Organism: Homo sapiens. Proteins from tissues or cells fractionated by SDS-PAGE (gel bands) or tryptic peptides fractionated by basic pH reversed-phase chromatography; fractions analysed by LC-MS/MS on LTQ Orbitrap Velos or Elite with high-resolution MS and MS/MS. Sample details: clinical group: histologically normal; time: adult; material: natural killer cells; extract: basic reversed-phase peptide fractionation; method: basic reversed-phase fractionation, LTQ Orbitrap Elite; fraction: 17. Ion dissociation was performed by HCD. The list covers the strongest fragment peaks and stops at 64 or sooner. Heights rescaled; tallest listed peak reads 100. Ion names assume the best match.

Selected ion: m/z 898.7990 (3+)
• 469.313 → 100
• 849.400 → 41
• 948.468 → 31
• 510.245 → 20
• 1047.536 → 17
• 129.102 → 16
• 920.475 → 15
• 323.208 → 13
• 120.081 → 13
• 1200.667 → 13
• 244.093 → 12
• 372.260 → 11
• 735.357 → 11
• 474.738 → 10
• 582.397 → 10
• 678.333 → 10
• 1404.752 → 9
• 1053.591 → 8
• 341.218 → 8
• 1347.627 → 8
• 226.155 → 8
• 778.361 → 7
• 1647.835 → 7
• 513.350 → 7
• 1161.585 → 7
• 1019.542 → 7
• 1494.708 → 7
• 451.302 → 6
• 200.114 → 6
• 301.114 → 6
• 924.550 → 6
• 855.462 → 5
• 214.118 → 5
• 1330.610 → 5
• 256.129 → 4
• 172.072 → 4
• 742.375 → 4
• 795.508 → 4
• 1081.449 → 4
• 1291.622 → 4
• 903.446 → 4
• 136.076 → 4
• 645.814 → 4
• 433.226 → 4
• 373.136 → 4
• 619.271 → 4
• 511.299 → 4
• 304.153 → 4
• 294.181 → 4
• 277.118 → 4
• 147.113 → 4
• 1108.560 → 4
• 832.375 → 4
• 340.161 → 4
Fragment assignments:
147.11: y1 +K
372.26: y3 +PK
469.31: y4 +P
582.40: y5 +L
795.51: y7 +NV
924.55: y8 +E
1053.59: y9 +E
1200.67: y10 +F
1404.75: y12 +GF
1647.84: y14 +NE
200.11: b1 +[Carbamyl]-R
510.25: b3 +YF
304.15: b4²⁺ +P
678.33: b5 +A
735.36: b6 +G
849.40: b7 +N
948.47: b8 +V
474.74: b8²⁺
1047.54: b9 +V
1161.59: b10 +N
645.81: b11²⁺ +E
1494.71: b13 +GF
129.10: y1-H2O
451.30: y4-H2O
832.38: b7-NH3
1330.61: b12-NH3
920.48: a8
1019.54: a9
172.07: int(GN)
214.12: int(NV)
226.16: int(PK)
244.09: int(NE)
277.12: int(FE)
301.11: int(NEG)
323.21: int(PPK)
340.16: int(PAGN)
373.14: int(EEN)
120.08: imm. F
136.08: imm. Y
Candidates: {"[Carbamyl]-RYFPAGNVVNEGFFEENVLPPKK": "99%"}
Modifications: carbamylation on the N-terminus
Molecular formula: C125H184N32O35
Intensity explained: 86%
Protein: Golgi-associated plant pathogenesis-related protein 1 (GLIPR2, Q9H4G4)
Position in protein: 132-154
Organism: Homo sapiens
Observed mass: 2693.375 Da
Order not shown by the fragments: Y2-F3, G12-F13, N17-V18, P21-K22